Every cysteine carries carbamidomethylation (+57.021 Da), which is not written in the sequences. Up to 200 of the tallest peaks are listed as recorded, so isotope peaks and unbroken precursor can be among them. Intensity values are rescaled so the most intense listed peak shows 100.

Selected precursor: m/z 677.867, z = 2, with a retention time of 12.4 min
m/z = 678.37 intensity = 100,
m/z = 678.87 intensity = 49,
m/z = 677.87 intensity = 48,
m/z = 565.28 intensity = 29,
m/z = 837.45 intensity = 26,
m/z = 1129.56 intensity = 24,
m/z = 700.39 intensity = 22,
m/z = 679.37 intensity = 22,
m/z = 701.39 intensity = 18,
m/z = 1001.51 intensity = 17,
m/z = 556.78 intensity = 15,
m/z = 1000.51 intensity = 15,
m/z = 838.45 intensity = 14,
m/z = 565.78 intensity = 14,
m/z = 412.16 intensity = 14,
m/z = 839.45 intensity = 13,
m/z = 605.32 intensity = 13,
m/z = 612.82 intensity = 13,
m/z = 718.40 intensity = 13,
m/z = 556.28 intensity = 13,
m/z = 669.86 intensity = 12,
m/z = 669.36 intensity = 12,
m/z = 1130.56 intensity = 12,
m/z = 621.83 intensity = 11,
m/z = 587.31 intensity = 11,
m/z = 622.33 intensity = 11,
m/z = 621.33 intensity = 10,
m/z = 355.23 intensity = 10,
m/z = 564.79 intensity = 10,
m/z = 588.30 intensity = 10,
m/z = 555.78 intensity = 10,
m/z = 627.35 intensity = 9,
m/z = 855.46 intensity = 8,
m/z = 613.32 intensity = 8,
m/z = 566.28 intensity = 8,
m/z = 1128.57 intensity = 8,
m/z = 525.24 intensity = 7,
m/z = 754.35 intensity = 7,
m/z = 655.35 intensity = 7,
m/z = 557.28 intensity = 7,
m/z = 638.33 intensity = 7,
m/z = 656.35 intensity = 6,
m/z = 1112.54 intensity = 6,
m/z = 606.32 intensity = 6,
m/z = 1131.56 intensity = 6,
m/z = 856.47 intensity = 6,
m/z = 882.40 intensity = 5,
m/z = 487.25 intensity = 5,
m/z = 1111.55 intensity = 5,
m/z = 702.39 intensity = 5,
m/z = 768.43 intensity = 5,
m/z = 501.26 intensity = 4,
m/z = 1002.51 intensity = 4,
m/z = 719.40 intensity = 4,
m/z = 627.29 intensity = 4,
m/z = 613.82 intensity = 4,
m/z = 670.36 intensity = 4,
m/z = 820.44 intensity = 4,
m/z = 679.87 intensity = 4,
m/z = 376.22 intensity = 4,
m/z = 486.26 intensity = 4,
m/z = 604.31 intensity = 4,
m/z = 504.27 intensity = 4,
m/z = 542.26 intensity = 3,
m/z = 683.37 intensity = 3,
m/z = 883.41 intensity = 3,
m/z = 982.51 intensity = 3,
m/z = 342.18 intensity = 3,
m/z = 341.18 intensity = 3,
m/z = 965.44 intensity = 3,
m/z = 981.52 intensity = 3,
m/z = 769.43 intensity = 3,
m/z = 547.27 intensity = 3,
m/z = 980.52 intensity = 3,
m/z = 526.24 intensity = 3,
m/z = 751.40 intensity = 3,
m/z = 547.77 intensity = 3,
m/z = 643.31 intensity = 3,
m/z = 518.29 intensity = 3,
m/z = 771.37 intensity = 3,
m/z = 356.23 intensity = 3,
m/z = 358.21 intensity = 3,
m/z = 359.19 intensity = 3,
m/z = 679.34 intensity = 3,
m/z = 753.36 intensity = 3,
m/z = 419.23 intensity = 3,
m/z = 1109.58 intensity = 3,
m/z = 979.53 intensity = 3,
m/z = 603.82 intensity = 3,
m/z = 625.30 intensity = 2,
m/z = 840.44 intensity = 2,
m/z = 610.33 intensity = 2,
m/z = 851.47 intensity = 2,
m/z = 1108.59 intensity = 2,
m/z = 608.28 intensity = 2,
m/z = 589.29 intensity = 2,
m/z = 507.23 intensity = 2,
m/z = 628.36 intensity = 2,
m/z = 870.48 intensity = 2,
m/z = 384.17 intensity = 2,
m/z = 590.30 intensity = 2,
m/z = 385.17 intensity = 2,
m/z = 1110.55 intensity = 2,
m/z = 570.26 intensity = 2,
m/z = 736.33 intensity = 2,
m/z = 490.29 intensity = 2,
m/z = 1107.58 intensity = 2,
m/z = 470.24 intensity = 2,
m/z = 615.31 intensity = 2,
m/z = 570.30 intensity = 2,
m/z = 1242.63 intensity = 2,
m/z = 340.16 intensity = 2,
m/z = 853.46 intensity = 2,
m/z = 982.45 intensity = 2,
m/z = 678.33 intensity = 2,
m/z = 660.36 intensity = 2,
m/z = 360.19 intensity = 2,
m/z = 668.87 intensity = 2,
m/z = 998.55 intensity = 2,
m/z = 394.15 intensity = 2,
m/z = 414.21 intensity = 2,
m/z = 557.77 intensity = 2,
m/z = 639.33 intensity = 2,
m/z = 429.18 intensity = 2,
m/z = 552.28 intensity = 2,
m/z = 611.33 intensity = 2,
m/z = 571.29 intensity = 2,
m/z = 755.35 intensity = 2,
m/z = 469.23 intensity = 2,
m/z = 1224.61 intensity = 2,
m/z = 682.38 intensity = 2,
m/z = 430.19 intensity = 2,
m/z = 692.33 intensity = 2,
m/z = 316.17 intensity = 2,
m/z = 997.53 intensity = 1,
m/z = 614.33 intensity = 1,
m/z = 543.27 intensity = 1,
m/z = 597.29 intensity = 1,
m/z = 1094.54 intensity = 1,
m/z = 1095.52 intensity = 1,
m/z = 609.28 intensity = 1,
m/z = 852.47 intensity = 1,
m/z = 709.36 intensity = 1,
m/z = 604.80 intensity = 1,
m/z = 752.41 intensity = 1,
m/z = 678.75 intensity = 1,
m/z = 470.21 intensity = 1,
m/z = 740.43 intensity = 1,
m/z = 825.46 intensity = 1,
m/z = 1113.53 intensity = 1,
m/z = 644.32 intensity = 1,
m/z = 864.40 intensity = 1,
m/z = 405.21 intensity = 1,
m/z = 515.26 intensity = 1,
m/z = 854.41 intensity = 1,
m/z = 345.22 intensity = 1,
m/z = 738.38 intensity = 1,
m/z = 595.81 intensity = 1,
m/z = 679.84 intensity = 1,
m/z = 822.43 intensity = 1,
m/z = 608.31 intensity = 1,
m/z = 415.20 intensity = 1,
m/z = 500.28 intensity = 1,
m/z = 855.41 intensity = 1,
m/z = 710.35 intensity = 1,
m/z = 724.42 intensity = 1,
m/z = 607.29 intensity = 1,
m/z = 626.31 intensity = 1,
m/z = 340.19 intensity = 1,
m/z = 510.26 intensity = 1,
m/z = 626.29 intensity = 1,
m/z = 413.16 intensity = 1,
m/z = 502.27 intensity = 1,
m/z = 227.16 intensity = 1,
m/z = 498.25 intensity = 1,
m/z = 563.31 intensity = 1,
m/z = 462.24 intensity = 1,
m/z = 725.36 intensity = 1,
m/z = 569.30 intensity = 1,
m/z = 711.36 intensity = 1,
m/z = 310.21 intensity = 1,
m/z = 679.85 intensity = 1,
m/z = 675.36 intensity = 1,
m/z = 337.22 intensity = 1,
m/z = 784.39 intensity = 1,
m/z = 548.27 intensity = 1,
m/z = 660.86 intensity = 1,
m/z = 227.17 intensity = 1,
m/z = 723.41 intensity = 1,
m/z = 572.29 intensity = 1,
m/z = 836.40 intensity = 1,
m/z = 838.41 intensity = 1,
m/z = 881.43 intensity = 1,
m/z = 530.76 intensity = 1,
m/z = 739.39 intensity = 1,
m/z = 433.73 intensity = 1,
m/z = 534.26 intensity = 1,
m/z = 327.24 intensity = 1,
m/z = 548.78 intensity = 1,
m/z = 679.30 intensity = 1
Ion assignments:
376.22,y3
504.27,y4
587.31,y5
700.39,y6
837.45,y7
419.23,y7^2
1000.51,y8
1128.57,y9
564.79,y9^2
621.33,y10^2
227.17,b2
355.23,b3
518.29,b4
655.35,b5
768.43,b6
851.47,b7
979.53,b8
1107.58,b9
358.21,y3-H2O
359.19,y3-NH3
486.26,y4-H2O
487.25,y4-NH3
569.30,y5-H2O
682.38,y6-H2O
683.37,y6-NH3
982.51,y8-H2O
1110.55,y9-H2O
1111.55,y9-NH3
555.78,y9-H2O^2
556.28,y9-NH3^2
1224.61,y10-NH3
612.82,y10-NH3^2
337.22,b3-H2O
500.28,b4-H2O
638.33,b5-NH3
751.40,b6-NH3
595.81,b10-H2O^2
327.24,a3
490.29,a4
627.35,a5
740.43,a6
668.87,precursor-H2O^2
669.36,precursor-NH3^2
677.87,precursor^2
340.16,internal T[Dehydrated]QQ
405.21,internal IQY
414.21,internal YHL
429.18,internal QYH
542.26,internal IQYH
356.23,b3 isotope
543.27,internal IQYH isotope
556.78,y9-NH3^2 isotope
557.28,y9-NH3^2 2nd isotope
557.77,y9-NH3^2 3rd isotope
613.32,y10-NH3^2 isotope
613.82,y10-NH3^2 2nd isotope
628.36,a5 isotope
639.33,b5-NH3 isotope
669.86,precursor-NH3^2 isotope
670.36,precursor-NH3^2 2nd isotope
769.43,b6 isotope
838.45,y7 isotope
839.45,y7 2nd isotope
840.44,y7 3rd isotope
1108.59,b9 isotope
Match: LIQYHLT[Dehydrated]QQTK 90%
PTMs: dehydration on T7 | Chemical formula: C62H99N17O17 | Calculated monoisotopic mass: 1353.7405 Da | Intensity explained: 39% | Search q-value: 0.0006

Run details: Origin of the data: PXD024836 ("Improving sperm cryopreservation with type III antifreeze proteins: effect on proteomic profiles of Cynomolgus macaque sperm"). Sample conditions: organism: Macaca fascicularis; material: sperm. Protein cleavage by trypsin. For these measurements the instrument was timsTOF Pro.